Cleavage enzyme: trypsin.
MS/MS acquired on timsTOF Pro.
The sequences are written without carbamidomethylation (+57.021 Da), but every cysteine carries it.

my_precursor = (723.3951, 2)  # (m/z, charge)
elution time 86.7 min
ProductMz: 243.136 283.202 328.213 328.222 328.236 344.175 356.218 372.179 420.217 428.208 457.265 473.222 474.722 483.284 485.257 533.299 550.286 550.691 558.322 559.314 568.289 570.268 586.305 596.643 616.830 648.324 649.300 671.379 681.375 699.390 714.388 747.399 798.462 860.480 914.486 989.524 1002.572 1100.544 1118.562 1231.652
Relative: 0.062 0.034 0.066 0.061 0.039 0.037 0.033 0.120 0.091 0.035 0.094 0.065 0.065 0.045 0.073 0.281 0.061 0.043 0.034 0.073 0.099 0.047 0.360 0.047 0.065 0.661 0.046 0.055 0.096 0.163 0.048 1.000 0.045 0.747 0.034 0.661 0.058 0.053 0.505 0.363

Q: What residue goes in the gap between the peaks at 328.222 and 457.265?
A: The separation is 129.043, consistent with glutamate (E) at residue mass 129.043.

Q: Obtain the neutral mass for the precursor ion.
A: It is 1444.776 Da, since (m/z − 1.00728) × 2 gives that value.

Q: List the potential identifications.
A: TLLEEIVDISSAR
Match probability: 0.99

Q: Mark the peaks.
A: y(7) = 747.399; y(8) = 860.480; y(9) = 989.524; y(6) = 648.324; y(10) = 1118.562; y(11) = 1231.652; b(5) = 586.305; y(5) = 533.299; b(6) = 699.390; b(5)-H2O = 568.289; b(6)-H2O = 681.375; b(4) = 457.265; y(4) = 420.217; int(LLEE) = 485.257; b(3) = 328.222; y(10)-H2O = 1100.544; prec-H2O^2 = 714.388; b(7) = 798.462; int(LLE) = 356.218